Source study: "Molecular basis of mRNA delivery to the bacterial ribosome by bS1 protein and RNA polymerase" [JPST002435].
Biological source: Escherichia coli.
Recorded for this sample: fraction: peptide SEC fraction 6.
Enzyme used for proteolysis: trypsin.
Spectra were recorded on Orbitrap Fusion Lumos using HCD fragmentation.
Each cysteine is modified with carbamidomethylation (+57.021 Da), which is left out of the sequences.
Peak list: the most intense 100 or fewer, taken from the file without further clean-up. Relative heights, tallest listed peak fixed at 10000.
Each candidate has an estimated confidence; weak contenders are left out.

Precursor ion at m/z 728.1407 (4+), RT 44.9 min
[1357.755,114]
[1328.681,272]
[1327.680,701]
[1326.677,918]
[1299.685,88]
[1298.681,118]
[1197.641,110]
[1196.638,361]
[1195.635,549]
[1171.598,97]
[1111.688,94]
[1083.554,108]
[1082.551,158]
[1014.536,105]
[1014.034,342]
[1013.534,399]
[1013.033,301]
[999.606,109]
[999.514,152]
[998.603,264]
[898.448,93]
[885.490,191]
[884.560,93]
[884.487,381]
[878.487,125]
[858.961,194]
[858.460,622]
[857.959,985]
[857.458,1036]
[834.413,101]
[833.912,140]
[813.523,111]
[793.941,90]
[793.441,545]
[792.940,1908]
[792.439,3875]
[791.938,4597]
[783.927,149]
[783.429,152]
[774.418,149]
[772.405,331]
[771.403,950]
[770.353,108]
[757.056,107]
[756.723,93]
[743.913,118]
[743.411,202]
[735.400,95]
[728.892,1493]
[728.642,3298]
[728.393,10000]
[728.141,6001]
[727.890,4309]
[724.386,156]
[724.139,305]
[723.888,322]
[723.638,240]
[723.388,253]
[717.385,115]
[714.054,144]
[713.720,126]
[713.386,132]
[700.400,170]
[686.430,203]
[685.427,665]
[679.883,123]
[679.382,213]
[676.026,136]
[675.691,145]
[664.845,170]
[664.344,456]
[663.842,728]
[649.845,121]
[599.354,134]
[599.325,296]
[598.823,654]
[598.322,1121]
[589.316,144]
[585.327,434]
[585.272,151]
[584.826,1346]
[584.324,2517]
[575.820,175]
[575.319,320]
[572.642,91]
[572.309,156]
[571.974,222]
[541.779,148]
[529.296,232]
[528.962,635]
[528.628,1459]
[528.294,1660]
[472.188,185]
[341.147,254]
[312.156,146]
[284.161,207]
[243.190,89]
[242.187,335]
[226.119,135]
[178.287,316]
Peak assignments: none made
Sequence: unassigned